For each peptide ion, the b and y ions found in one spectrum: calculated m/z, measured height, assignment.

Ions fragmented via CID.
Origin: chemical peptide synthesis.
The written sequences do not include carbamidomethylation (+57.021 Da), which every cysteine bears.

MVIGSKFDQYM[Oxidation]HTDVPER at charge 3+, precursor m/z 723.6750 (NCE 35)
231.116 7 b2
304.162 1 y2
308.158 1 y5++
344.200 4 b3
358.682 1 y6++
401.214 19 y3
401.222 19 b4
427.212 8 y7++
488.254 3 b5
500.283 52 y4
582.261 6 y9++
585.287 4 b10++
615.310 16 y5
616.349 11 b6
658.804 7 b11++
703.804 16 y11++
716.357 21 y6
727.334 1 b12++
763.417 6 b7
777.338 25 y12++
777.858 25 b13++
835.371 42 b14++
841.386 11 y13++
853.416 20 y7
878.444 26 b8
884.902 36 y14++
884.905 36 b15++
913.412 71 y15++
933.432 2 b16++
969.954 100 y16++
997.953 13 b17++
1000.452 4 y8
1006.503 5 b9
1163.515 2 y9
1169.566 5 b10
1291.574 3 y10
1316.601 5 b11
1553.669 1 y12
1554.708 1 b13
1669.735 1 b14

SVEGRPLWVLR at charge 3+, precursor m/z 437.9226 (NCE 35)
175.119 1 y1
187.108 7 b2
194.139 1 y3++
265.140 1 b5++
287.179 1 y4++
288.203 1 y2
316.150 1 b3
370.208 1 b7++
373.172 1 b4
387.271 1 y3
392.247 1 y6++
463.248 1 b8++
470.298 1 y7++
498.809 6 y8++
512.782 1 b9++
529.273 1 b5
563.330 100 y9++
569.324 1 b10++
573.351 1 y4
612.864 1 y10++
686.435 1 y5
739.410 1 b7
783.488 1 y6
925.489 1 b8

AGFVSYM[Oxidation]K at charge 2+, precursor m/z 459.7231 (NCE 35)
129.066 1 b2
147.113 3 y1
276.134 32 b3
294.148 4 y2
322.160 1 y5++
375.203 24 b4
395.694 63 y6++
424.205 7 y7++
457.212 1 y3
462.235 1 b5
544.244 100 y4
625.298 3 b6
643.312 57 y5
772.333 7 b7
790.380 12 y6
847.402 5 y7

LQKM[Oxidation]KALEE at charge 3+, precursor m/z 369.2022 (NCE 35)
148.060 23 y1
185.626 1 b3++
242.150 8 b2
259.144 4 b4++
277.103 2 y2
295.163 1 y5++
323.191 1 b5++
358.710 4 b6++
368.681 1 y6++
370.245 1 b3
390.187 1 y3
415.252 12 b7++
432.728 5 y7++
461.224 1 y4
479.773 100 b8++
496.758 9 y8++
517.280 1 b4
589.319 1 y5
645.375 1 b5
716.412 1 b6
736.355 1 y6
829.496 1 b7